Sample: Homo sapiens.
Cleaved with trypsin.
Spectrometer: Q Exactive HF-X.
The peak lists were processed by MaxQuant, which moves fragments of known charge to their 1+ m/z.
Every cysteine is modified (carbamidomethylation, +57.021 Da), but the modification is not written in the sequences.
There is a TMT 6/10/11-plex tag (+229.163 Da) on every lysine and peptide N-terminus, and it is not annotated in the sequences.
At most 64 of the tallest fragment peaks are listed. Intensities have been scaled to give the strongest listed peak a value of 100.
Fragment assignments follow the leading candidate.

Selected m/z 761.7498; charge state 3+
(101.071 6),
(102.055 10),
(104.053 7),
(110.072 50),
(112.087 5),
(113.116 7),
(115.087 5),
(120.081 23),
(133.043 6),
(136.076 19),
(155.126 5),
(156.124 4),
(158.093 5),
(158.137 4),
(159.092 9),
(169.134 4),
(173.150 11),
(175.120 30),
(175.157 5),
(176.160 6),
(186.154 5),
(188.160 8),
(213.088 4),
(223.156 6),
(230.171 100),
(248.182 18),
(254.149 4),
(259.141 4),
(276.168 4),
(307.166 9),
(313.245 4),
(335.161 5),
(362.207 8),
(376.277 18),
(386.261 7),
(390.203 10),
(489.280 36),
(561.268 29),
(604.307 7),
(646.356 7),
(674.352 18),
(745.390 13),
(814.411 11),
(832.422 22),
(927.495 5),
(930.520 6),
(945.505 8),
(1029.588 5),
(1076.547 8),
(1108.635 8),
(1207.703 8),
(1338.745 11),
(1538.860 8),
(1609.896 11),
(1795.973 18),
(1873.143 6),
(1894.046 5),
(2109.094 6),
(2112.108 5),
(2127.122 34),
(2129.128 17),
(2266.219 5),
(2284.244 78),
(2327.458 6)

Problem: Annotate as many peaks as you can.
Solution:
imm. M 104.053
imm. R-NH3 112.087
imm. F 120.081
imm. C(cam) 133.043
y1-NH3 158.093
y1 175.120
tag ion 230.171
y2-NH3 259.141
y2 276.168
a1 362.207
b1 390.203
y4 489.280
b3 561.268
y5 604.307
a4 646.356
b4 674.352
b5 745.390
b6-H2O 814.411
b6 832.422
b7-H2O 927.495
b7 945.505
b8 1076.547
y7 1108.635
y8 1207.703
y9 1338.745
y11 1538.860
y12 1609.896
b13 1894.046

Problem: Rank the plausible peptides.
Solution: CGNIASIMVFKDVNTR
Confidence: 0.99

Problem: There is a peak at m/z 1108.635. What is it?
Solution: The peak at m/z 1108.635 comes from y7, that is, the last 7 residues (FKDVNTR), charge 1+.